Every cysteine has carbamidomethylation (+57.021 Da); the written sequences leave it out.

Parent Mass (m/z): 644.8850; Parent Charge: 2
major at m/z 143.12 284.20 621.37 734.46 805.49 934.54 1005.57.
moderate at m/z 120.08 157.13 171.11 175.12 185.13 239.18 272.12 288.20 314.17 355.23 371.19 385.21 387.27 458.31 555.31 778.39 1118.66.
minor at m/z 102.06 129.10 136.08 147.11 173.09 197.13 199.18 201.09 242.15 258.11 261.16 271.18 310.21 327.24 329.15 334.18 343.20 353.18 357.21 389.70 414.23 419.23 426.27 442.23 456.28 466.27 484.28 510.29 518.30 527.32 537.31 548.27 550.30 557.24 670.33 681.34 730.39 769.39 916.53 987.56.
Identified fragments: 1005.57 y9; 934.54 y8; 805.49 y7; 621.37 y5; 284.20 b3; 143.12 a2; 734.46 y6; 171.11 b2; 458.31 y4; 1118.66 y10; 185.13 int IA; 288.20 y2; 175.12 y1; 355.23 b4; 157.13 int IA-CO; 387.27 y3; 385.21 int IAEA; 314.17 int IAE; 555.31 b6; 272.12 int AEA; 201.09 int AE; 456.28 a5; 484.28 b5; 136.08 Y immonium; 327.24 a4; 527.32 a6; 271.18 y2-NH3; 173.09 int AE-CO; 466.27 b5-H2O; 987.56 y9-H2O; 102.06 E immonium; 419.23 int AIYA; 334.18 int YAV; 537.31 b6-H2O; 916.53 y8-H2O
Candidates, best first:
1) GIIAEAIYAVLR (confident)
Theoretical neutral mass: 1287.7551 Da; Cleavages seen: 10 of 11; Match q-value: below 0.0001; Protein match: RsmB/NOP family class I SAM-dependent RNA methyltransferase (sun1, Q0K7A5); Protein positions: 89-100; Species: Cupriavidus necator; Neutral mass: 1287.755 Da; Stretches of unproven order: G1-I2

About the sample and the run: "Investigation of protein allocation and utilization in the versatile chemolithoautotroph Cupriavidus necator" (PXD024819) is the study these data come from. In terms of species, the sample is from Cupriavidus necator H16. The study asks how the chemolithoautotroph Cupriavidus necator H16 allocates its proteome across growth conditions. Cells were grown in chemostats limited by fructose, formate, succinate or ammonium, with the dilution (growth) rate raised stepwise from 0.05 to 0.25 per hour. Steady-state proteomes were quantified label-free and used to constrain a resource balance analysis model. Recorded for this sample: strain: H16 (DSM 428); genome: GCA_000009285.2; material: whole cells; setting: chemostat steady state; medium: minimal medium, ammonium limitation (fructose carbon source); dilution rate: 0.25 per hour. The digesting enzyme was trypsin. How were the spectra acquired? On Q Exactive HF, using HCD.